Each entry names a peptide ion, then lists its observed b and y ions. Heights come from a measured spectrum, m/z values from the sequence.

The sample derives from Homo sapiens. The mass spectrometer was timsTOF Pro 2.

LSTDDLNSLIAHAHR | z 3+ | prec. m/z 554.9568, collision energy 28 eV
312.178 42 y2
383.215 29 y3
409.243 54 y7(2+)
417.198 40 b4
452.759 82 y8(2+)
509.781 94 y9(2+)
520.274 64 y4
532.225 59 b5
566.323 50 y10(2+)
591.311 66 y5
623.836 52 y11(2+)
681.350 67 y12(2+)
704.395 41 y6
731.873 100 y13(2+)
759.352 48 b7
775.390 34 y14(2+)
817.479 61 y7
846.384 71 b8
904.511 25 y8
959.468 38 b9
1018.554 39 y9
1246.665 30 y11

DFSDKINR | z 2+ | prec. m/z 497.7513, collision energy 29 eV
289.162 12 y2
350.135 34 b3
402.246 74 y3
530.341 33 y4
645.368 42 y5
706.341 43 b6
732.400 100 y6
820.384 23 b7

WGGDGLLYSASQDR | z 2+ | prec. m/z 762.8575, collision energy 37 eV
416.156 79 b4
473.178 49 b5
505.237 67 y4
576.274 100 y5
586.262 34 b6
663.306 43 y6
699.346 88 b7
826.369 74 y7
862.409 80 b8
939.453 99 y8
949.441 68 b9
1052.537 68 y9
1109.559 71 y10
1224.585 35 y11
1281.607 43 y12
1338.628 30 y13

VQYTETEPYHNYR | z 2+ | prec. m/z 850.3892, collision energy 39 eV
589.284 29 y4
621.288 22 b5
752.347 25 y5
849.400 22 y6
851.378 100 b7
948.431 17 b8
978.443 21 y7
1079.490 15 y8
1208.533 9 y9
1248.553 13 b10
1309.581 11 y10
1472.644 21 y11
1525.659 21 b12

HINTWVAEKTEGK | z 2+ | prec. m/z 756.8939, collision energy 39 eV
251.150 100 b2
434.225 90 y4
562.320 79 y5
652.320 20 b5
691.362 41 y6
751.389 90 b6
762.399 55 y7
822.426 55 b7
861.468 91 y8
951.468 14 b8
1079.563 43 b9
1262.638 58 y11
1309.654 85 b11
1375.722 43 y12

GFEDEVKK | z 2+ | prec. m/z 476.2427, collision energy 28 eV
275.208 14 y2
334.140 32 b3
503.319 24 y4
578.209 31 b5
618.346 80 y5
677.278 21 b6
747.388 100 y6